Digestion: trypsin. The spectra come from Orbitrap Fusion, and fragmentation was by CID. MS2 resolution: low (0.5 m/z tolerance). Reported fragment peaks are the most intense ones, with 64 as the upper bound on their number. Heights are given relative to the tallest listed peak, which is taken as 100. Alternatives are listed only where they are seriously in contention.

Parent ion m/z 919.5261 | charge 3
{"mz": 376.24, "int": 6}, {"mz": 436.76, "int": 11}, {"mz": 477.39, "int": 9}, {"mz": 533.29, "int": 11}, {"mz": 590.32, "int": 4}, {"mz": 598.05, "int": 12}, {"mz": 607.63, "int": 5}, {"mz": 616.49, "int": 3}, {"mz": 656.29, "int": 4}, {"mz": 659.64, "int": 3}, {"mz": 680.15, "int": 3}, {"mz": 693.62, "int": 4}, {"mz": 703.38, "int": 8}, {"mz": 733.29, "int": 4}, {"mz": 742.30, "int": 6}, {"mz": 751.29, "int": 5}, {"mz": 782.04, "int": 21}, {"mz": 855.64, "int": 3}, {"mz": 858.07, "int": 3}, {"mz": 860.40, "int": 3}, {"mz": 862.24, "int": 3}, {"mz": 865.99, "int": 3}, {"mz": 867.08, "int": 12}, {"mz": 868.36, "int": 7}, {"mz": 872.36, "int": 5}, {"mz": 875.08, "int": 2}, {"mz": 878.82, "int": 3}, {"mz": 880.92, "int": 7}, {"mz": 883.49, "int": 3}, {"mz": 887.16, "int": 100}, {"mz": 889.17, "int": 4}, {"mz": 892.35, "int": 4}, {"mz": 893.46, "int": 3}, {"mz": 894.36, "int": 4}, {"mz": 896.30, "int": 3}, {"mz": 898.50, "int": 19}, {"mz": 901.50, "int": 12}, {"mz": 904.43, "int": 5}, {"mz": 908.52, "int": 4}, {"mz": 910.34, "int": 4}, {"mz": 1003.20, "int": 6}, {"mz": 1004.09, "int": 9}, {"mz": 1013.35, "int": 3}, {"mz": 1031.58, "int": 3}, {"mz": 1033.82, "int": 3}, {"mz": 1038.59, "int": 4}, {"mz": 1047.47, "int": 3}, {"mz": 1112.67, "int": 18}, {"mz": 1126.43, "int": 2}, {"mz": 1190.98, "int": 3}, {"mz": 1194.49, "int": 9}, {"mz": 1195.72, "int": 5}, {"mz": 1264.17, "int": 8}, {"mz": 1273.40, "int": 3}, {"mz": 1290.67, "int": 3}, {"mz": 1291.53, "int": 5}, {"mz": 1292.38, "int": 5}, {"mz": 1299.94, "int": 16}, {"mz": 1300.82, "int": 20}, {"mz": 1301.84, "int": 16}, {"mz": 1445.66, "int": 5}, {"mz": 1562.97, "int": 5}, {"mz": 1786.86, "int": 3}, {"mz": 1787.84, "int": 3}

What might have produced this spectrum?
(+229.16)-STDFAPIK(+229.16)EDFGQEK(+229.16)K(+229.16)
Probability: 0.99

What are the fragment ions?
b(10)(2+) 782.04; b(8)-H2O 1300.82; y(9)(2+) 898.50; y(13)(2+) 1112.67; b(8)-H2O isotope 1301.84; y(6)(2+) 598.05; b(3) 533.29; y(6) 1194.49; y(1) 376.24; b(5) 751.29; b(10) 1562.97; b(4) 680.15; b(11)(2+) 855.64; y(5) 1047.47

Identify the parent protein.
Microtubule-associated protein 1B (MAP1B, P46821), residues 1462 to 1477.

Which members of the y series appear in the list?
y1, y5, y6, y9 and y13.